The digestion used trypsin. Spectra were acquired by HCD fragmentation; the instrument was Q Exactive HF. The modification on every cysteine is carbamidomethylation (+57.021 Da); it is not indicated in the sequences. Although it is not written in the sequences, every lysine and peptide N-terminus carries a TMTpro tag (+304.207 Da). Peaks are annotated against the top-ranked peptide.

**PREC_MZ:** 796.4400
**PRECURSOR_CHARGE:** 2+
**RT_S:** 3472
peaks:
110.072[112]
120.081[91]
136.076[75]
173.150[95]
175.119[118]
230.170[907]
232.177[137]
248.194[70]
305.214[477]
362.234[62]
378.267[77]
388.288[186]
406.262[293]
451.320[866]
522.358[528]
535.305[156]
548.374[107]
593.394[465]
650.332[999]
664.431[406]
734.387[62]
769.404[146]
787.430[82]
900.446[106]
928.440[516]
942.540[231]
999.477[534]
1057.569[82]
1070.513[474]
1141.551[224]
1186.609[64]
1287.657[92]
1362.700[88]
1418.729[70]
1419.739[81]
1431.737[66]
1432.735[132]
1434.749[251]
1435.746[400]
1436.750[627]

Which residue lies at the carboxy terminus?
Lysine, K.

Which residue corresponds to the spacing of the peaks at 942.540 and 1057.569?
The difference is 115.029, which corresponds to aspartate (D), residue mass 115.027.

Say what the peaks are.
y(1) = 451.32 | y(2) = 522.36 | y(3) = 593.39 | y(4) = 664.43 | y(6) = 942.54 | y(7) = 1057.57 | y(8) = 1186.61 | b(1) = 406.26 | b(2) = 535.31 | b(3) = 650.33 | b(5) = 928.44 | b(6) = 999.48 | b(7) = 1070.51 | b(8) = 1141.55 | a(1) = 378.27 | a(5) = 900.45 | precursor-H2O++ = 787.43 | immonium F = 120.08 | whole tag = 305.21

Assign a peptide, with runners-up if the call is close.
TEDFMAAAK
Confidence: near certain, 99%

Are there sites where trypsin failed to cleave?
The peptide contains none.

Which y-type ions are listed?
y1, y2, y3, y4, y6, y7 and y8.

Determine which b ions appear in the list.
b1, b2, b3, b5, b6, b7 and b8.